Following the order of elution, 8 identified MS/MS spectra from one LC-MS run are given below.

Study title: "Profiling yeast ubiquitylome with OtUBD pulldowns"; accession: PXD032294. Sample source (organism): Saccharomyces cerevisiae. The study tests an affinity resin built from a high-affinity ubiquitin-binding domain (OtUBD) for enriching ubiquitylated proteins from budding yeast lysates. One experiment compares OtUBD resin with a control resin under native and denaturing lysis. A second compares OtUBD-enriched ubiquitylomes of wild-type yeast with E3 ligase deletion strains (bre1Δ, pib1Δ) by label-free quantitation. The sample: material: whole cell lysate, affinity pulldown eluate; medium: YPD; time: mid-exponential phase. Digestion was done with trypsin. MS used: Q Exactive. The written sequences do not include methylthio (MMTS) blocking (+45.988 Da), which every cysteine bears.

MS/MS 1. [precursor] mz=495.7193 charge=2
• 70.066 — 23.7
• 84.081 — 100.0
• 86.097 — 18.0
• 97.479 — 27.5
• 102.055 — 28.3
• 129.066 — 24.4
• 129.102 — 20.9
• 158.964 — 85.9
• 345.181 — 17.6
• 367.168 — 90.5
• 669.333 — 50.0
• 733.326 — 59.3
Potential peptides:
  AGEPENM(ox)AR | highly likely, 90%
Modified residues: oxidation on M7; Chemical formula: C38H63N13O16S; Precursor mass error: +0.4 ppm; Matched intensity: 51%; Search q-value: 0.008; Protein: Transcriptional regulator MET31 (MET31, Q03081)
What each peak is:
* 733.33 = y6
* 367.17 = y6++
* 129.07 = b2 +AG
* 669.33 = y6-CH4SO
* 70.07 = imm. P
* 102.06 = imm. E

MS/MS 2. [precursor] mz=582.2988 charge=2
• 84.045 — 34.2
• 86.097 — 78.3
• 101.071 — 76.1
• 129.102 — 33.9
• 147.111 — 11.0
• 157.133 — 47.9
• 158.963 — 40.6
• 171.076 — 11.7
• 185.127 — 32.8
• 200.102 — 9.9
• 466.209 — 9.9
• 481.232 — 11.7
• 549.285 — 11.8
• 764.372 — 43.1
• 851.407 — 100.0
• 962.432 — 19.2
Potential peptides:
  LAQSGGTSSEVK | highly likely, 90%
Modified residues: none; Chemical formula: C47H82N14O20; Precursor mass error: +0.1 ppm; Matched intensity: 89%; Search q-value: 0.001; Protein: MAU2 chromatid cohesion factor homolog (SCC4, P40090)
What each peak is:
* 147.11 = y1 +K
* 549.29 = y5
* 764.37 = y8 +GGT
* 851.41 = y9 +S
* 185.13 = b2 +LA
* 129.10 = y1-H2O
* 962.43 = y10-NH3
* 481.23 = y10-H2O++
* 157.13 = a2
* 200.10 = int AQ
* 84.05 = imm. E-H2O
* 86.10 = imm. L/I
* 101.07 = imm. Q

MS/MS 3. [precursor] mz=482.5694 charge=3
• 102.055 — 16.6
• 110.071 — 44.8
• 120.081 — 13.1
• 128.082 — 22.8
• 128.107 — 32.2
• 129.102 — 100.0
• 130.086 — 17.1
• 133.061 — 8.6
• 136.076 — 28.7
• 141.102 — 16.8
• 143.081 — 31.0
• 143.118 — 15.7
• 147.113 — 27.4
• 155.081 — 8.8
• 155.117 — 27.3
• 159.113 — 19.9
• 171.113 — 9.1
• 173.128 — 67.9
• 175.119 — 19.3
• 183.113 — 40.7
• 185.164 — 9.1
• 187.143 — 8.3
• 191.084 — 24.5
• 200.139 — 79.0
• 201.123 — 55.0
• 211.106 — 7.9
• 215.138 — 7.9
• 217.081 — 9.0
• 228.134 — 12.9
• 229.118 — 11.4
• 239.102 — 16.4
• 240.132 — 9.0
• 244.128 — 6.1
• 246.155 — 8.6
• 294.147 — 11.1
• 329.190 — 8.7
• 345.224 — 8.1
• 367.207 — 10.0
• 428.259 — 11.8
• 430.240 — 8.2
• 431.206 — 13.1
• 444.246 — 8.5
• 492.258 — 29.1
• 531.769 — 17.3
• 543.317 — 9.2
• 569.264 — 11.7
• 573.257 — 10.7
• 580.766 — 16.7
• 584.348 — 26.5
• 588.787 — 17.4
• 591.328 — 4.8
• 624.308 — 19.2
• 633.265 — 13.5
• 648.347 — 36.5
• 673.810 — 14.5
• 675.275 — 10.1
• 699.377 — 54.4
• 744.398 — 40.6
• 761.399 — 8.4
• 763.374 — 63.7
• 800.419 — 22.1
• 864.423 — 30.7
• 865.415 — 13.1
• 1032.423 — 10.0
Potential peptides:
  VSVKEVEDEM(ox)HK | highly likely, 90%
Modified residues: oxidation on M10; Chemical formula: C60H100N16O23S; Precursor mass error: -0.3 ppm; Matched intensity: 23%; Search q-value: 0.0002; Protein: Tubulin beta chain (TUB2, P02557)
What each peak is:
* 147.11 = y1 +K
* 431.21 = y3 +M(ox)H
* 675.28 = y5 +DE
* 1032.42 = y8 +EVE
* 580.77 = y9++ +K
* 673.81 = y11++ +SV
* 543.32 = b5
* 129.10 = y1-H2O
* 130.09 = y1-NH3
* 367.21 = y3-CH4SO
* 573.26 = b10-NH3++
* 159.11 = a2
* 102.06 = imm. E
* 110.07 = imm. H

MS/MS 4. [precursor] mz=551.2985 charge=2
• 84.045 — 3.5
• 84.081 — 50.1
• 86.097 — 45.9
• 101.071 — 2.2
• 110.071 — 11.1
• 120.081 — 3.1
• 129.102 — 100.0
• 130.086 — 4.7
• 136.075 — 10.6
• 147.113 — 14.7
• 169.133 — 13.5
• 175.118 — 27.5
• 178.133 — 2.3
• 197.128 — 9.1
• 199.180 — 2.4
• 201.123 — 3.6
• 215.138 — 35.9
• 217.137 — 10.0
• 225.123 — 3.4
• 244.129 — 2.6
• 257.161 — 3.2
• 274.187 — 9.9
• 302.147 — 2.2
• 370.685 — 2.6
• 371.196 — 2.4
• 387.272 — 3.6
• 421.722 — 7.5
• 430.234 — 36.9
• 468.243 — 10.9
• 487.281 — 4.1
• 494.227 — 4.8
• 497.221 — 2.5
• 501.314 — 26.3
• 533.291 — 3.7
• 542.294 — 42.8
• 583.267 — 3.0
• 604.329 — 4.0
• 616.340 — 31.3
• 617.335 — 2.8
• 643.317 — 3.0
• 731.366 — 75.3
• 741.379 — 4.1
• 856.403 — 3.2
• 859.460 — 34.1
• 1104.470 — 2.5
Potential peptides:
  ELKDDNIVR | almost certain, 99%
Modified residues: none; Chemical formula: C46H80N14O17; Precursor mass error: -0.1 ppm; Matched intensity: 66%; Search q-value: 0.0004; Protein: Cyclin-dependent kinase 1 (CDC28, P00546)
What each peak is:
* 175.12 = y1 +R
* 274.19 = y2 +V
* 387.27 = y3 +I
* 501.31 = y4 +N
* 616.34 = y5 +D
* 731.37 = y6 +D
* 859.46 = y7 +K
* 430.23 = y7++
* 257.16 = y2-NH3
* 421.72 = y7-NH3++
* 225.12 = b2-H2O
* 468.24 = b4-H2O
* 583.27 = b5-H2O
* 215.14 = a2
* 542.29 = precursor-H2O++
* 244.13 = int KD
* 84.05 = imm. E-H2O
* 84.08 = imm. K-NH3
* 86.10 = imm. L/I

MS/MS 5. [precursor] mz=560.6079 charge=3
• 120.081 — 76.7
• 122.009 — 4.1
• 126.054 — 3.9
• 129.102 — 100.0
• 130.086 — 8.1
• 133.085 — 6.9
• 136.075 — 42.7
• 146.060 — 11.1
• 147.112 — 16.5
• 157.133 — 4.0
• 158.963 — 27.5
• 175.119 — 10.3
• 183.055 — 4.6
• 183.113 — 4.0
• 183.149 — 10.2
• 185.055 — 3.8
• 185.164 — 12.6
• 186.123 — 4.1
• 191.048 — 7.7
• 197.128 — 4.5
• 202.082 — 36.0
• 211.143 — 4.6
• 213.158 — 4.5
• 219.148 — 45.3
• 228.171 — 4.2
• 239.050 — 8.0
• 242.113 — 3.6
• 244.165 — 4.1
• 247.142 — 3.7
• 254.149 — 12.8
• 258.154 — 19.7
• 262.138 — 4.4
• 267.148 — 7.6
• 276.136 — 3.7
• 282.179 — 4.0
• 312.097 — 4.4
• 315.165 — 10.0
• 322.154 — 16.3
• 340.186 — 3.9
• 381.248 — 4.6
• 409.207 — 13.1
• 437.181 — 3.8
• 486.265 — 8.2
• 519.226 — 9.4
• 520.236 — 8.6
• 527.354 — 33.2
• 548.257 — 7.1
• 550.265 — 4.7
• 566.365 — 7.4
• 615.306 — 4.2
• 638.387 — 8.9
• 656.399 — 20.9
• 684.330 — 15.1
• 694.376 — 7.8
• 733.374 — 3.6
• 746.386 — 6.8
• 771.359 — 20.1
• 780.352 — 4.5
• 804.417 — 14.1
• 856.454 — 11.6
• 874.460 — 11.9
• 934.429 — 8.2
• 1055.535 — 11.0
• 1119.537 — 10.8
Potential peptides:
  VKPGSYNYSFQFDK | almost certain, 99%
Modified residues: none; Chemical formula: C79H110N18O23; Precursor mass error: +1.6 ppm; Matched intensity: 41%; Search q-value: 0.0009; Protein: Arrestin-related trafficking adapter 10 (ART10, P18634)
What each peak is:
* 147.11 = y1 +K
* 262.14 = y2 +D
* 409.21 = y3 +F
* 684.33 = y5 +FQ
* 771.36 = y6 +S
* 934.43 = y7 +Y
* 228.17 = b2 +VK
* 746.39 = b7
* 129.10 = y1-H2O
* 130.09 = y1-NH3
* 520.24 = y4-NH3
* 211.14 = b2-NH3
* 183.11 = b4-NH3++
* 615.31 = b6-NH3
* 242.11 = int PGS
* 120.08 = imm. F
* 136.08 = imm. Y

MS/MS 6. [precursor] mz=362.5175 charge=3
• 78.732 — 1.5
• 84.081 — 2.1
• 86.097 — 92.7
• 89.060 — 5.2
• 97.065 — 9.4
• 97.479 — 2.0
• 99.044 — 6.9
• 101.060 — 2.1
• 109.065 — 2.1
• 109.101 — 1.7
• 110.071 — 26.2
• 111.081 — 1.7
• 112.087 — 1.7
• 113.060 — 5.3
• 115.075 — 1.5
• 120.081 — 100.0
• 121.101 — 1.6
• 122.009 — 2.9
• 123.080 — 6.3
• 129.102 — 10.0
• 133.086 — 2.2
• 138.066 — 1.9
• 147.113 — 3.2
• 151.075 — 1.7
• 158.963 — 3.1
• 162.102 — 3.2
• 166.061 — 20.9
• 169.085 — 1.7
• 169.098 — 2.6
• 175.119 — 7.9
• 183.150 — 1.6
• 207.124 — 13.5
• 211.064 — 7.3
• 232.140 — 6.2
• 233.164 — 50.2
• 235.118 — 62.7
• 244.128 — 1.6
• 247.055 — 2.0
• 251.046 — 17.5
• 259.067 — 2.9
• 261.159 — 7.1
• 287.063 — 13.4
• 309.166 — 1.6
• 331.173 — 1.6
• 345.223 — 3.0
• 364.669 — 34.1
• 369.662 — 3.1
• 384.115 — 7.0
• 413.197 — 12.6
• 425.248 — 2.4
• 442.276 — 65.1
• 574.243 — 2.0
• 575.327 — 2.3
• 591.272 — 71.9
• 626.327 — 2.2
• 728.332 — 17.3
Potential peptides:
  LFPHCPLGR | almost certain, 99%
Modified residues: only the fixed ones; Chemical formula: C49H76N14O10S2; Precursor mass error: -0.3 ppm; Matched intensity: 81%; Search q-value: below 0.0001; Protein: Nuclear polyadenylated RNA-binding protein NAB2 (NAB2, P32505)
What each peak is:
* 175.12 = y1 +R
* 232.14 = y2 +G
* 345.22 = y3 +L
* 442.28 = y4 +P
* 591.27 = y5 +C
* 728.33 = y6 +H
* 364.67 = y6++
* 413.20 = y7++ +P
* 261.16 = b2 +LF
* 425.25 = y4-NH3
* 574.24 = y5-NH3
* 233.16 = a2
* 207.12 = int PH-CO
* 235.12 = int PH
* 247.06 = int CP
* 259.07 = int HC-CO
* 287.06 = int HC
* 384.12 = int PHC
* 86.10 = imm. L/I
* 110.07 = imm. H
* 112.09 = imm. R-NH3
* 120.08 = imm. F

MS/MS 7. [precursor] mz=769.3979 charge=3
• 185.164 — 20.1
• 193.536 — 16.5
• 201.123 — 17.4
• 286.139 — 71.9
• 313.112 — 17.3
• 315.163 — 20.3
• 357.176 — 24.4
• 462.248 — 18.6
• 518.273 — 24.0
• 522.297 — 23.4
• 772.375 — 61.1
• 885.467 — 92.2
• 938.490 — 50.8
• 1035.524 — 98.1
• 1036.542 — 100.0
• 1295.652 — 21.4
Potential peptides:
  KINDAETIIDGTPSELFDTVK | highly likely, 90%
Modified residues: none; Chemical formula: C101H164N24O37; Precursor mass error: +1.3 ppm; Matched intensity: 64%; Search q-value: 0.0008; Protein: Cleavage factor two protein 2 (CFT2, Q12102)
What each peak is:
* 462.25 = y4
* 938.49 = y8
* 1035.52 = y9 +P
* 518.27 = y9++
* 772.38 = b7
* 885.47 = b8 +I
* 201.12 = int TV
* 286.14 = int IDG

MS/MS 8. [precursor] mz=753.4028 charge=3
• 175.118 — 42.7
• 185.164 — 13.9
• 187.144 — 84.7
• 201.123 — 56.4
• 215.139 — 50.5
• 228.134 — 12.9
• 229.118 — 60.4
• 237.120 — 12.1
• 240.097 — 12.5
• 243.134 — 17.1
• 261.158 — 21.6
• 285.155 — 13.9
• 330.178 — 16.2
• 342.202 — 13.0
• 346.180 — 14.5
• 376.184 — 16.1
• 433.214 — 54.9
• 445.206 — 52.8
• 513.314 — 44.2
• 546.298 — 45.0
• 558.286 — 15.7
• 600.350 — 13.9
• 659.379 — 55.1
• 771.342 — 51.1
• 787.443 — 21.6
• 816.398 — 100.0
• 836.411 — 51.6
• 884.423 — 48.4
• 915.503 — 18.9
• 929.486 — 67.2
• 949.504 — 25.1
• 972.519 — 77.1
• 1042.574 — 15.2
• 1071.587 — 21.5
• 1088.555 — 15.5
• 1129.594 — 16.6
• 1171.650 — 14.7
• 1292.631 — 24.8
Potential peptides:
  GSTLNVSQMVAVVGQQIISGNR | highly likely, 90%
Modified residues: none; Chemical formula: C94H164N30O32S; Precursor mass error: +0.8 ppm; Matched intensity: 30%; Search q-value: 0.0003; Protein: DNA-directed RNA polymerase III subunit RPC1 (RPO31, P04051)
What each peak is:
* 175.12 = y1 +R
* 346.18 = y3 +GN
* 433.21 = y4 +S
* 546.30 = y5 +I
* 659.38 = y6 +I
* 787.44 = y7 +Q
* 915.50 = y8 +Q
* 972.52 = y9 +G
* 1071.59 = y10 +V
* 1088.56 = b11
* 1129.59 = precursor++
* 285.16 = int VGQ